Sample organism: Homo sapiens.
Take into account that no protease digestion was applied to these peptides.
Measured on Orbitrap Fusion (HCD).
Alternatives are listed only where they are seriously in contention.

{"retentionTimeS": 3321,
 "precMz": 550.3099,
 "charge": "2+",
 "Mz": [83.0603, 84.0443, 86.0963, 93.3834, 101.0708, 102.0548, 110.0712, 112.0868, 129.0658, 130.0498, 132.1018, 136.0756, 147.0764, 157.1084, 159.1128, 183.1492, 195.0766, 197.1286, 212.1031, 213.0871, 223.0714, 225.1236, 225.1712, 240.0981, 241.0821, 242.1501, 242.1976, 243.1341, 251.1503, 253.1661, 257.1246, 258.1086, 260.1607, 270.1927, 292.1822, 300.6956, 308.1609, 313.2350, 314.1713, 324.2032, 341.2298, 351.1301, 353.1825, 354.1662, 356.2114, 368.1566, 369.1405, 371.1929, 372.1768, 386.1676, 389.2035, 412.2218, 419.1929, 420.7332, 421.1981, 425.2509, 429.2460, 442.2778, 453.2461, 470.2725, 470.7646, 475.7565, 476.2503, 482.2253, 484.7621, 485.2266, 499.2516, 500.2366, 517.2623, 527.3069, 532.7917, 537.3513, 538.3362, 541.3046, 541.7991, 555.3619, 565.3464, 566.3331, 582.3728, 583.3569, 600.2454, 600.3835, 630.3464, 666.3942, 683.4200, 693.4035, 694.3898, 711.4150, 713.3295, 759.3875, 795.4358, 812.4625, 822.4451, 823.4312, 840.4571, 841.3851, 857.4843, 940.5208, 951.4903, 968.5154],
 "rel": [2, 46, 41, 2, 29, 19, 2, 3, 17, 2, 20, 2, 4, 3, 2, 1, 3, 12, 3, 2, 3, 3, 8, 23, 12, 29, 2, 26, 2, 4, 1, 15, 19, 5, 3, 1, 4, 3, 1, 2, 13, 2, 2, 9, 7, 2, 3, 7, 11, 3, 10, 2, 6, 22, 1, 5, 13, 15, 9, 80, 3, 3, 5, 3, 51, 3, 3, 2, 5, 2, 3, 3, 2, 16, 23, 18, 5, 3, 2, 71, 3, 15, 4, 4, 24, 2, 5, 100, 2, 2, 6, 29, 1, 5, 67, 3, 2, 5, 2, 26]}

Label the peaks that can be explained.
[(84.0443, "immonium E-H2O"), (86.0963, "immonium L/I"), (101.0708, "immonium Q"), (102.0548, "immonium E"), (112.0868, "immonium R-NH3"), (132.1018, "y1"), (240.0981, "int QE-H2O"), (242.1501, "y2-H2O"), (242.1976, "a2"), (243.1341, "y2-NH3"), (253.1661, "b2-NH3"), (258.1086, "int QE"), (260.1607, "y2"), (270.1927, "b2"), (292.1822, "b5(2+)"), (313.2350, "a3"), (314.1713, "int LAE"), (324.2032, "b3-NH3"), (341.2298, "b3"), (356.2114, "b6(2+)"), (368.1566, "int QEQ-H2O"), (371.1929, "y3-H2O"), (372.1768, "y3-NH3"), (386.1676, "int QEQ"), (389.2035, "y3"), (412.2218, "b7-NH3(2+)"), (420.7332, "b7(2+)"), (442.2778, "a4"), (453.2461, "b4-NH3"), (470.2725, "b4"), (475.7565, "b8-H2O(2+)"), (476.2503, "b8-NH3(2+)"), (484.7621, "b8(2+)"), (499.2516, "y4-H2O"), (500.2366, "y4-NH3"), (517.2623, "y4"), (541.3046, "parent-H2O(2+)"), (541.7991, "parent-NH3(2+)"), (555.3619, "a5"), (565.3464, "b5-H2O"), (566.3331, "b5-NH3"), (583.3569, "b5"), (630.3464, "y5"), (683.4200, "a6"), (693.4035, "b6-H2O"), (694.3898, "b6-NH3"), (711.4150, "b6"), (759.3875, "y6"), (812.4625, "a7"), (822.4451, "b7-H2O"), (823.4312, "b7-NH3"), (840.4571, "b7"), (940.5208, "a8"), (951.4903, "b8-NH3"), (968.5154, "b8")]

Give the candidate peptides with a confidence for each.
RLAELQEQL
Match probability: 0.99

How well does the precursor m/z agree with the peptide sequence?
Since the calculated m/z is 550.3089, the error works out to +1.7 ppm.

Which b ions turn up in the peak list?
b2, b3, b4, b5, b6, b7 and b8.